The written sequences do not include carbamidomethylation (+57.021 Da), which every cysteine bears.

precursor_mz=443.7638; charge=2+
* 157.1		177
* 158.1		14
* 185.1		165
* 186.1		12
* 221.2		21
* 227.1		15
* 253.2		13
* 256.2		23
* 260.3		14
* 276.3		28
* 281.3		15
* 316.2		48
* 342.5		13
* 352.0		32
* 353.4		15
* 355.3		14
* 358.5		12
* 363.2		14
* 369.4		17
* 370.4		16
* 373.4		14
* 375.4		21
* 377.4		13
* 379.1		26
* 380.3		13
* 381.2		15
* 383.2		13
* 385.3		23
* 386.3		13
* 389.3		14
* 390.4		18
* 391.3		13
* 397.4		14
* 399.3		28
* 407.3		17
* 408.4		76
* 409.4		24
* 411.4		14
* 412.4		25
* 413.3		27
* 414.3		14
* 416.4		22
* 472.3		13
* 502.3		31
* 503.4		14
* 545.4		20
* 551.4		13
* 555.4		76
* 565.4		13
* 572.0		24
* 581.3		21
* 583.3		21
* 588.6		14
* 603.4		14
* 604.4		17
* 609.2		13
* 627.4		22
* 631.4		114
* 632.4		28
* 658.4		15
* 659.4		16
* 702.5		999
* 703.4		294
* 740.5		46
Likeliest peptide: ALAEEILK [98%]
Elemental formula: C40H71N9O13
Error: -4.6 ppm
Share of listed intensity explained: 69%
Bond coverage: 6 of 7
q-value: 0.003
Protein: Imelysin-like domain-containing protein (PP_0909, Q88PE1)
Location: 174-181
Species: Pseudomonas putida
Observed mass: 885.513 Da
Order not shown by the fragments: E5-I6
Peak identities:
* 157.1		177 [a2]
* 158.1		14 [n/a]
* 185.1		165 [b2]
* 186.1		12 [n/a]
* 221.2		21 [n/a]
* 227.1		15 [n/a]
* 253.2		13 [n/a]
* 256.2		23 [b3]
* 260.3		14 [n/a]
* 276.3		28 [n/a]
* 281.3		15 [n/a]
* 316.2		48 [y5(2+)]
* 342.5		13 [n/a]
* 352.0		32 [n/a]
* 353.4		15 [n/a]
* 355.3		14 [n/a]
* 358.5		12 [n/a]
* 363.2		14 [n/a]
* 369.4		17 [n/a]
* 370.4		16 [n/a]
* 373.4		14 [n/a]
* 375.4		21 [n/a]
* 377.4		13 [n/a]
* 379.1		26 [n/a]
* 380.3		13 [n/a]
* 381.2		15 [n/a]
* 383.2		13 [n/a]
* 385.3		23 [b4]
* 386.3		13 [n/a]
* 389.3		14 [n/a]
* 390.4		18 [n/a]
* 391.3		13 [n/a]
* 397.4		14 [n/a]
* 399.3		28 [n/a]
* 407.3		17 [n/a]
* 408.4		76 [y7(2+)]
* 409.4		24 [n/a]
* 411.4		14 [n/a]
* 412.4		25 [n/a]
* 413.3		27 [n/a]
* 414.3		14 [n/a]
* 416.4		22 [n/a]
* 472.3		13 [n/a]
* 502.3		31 [y4]
* 503.4		14 [y4 13C]
* 545.4		20 [n/a]
* 551.4		13 [n/a]
* 555.4		76 [n/a]
* 565.4		13 [n/a]
* 572.0		24 [n/a]
* 581.3		21 [n/a]
* 583.3		21 [n/a]
* 588.6		14 [n/a]
* 603.4		14 [n/a]
* 604.4		17 [n/a]
* 609.2		13 [n/a]
* 627.4		22 [b6]
* 631.4		114 [y5]
* 632.4		28 [y5 13C]
* 658.4		15 [n/a]
* 659.4		16 [n/a]
* 702.5		999 [y6]
* 703.4		294 [y6 13C]
* 740.5		46 [b7]

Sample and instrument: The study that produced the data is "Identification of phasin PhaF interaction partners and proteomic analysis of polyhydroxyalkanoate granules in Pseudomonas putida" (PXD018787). Biological source: Pseudomonas putida KT2440. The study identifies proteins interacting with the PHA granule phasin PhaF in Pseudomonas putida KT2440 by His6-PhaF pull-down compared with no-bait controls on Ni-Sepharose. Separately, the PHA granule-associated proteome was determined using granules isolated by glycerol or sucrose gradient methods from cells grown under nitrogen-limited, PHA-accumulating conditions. Cleavage enzyme: trypsin. Peptides were fragmented with CID and the spectra were recorded on LTQ Orbitrap Velos. MS2 resolution: low (0.5 m/z tolerance).